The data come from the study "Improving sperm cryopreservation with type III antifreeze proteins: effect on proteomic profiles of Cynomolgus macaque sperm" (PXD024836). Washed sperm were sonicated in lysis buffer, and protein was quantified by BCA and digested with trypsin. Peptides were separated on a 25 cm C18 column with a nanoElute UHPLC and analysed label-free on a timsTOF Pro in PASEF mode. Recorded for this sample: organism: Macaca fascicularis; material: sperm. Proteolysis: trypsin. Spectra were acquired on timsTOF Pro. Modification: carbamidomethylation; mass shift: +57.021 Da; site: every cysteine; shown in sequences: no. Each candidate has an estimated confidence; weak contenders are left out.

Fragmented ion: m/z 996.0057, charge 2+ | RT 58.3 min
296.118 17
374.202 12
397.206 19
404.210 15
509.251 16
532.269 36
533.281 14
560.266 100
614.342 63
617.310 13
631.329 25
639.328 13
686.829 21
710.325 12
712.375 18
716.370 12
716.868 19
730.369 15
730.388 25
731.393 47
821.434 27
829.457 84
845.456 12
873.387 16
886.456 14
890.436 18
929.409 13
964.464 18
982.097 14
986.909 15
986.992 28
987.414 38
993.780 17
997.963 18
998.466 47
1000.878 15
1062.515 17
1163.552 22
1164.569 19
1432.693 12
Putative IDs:
* YGEPIPSEYIEVPLQEK (0.90)
Formula: C92H139N19O30; Monoisotopic mass: 1989.9935 Da; Precursor error: +1.7 ppm; Share of listed intensity explained: 34%; Bond coverage: 5 of 16; Observed mass: 1989.997 Da
What each peak is:
- internal-GEPI, 397.206
- y(3), 404.210
- a(5), 532.269
- b(5), 560.266
- y(5), 614.342
- y(12)^2+, 716.370
- y(12)^2+ 13C, 716.868
- y(14)^2+, 821.434
- b(8), 873.387
- parent-18^2+, 986.992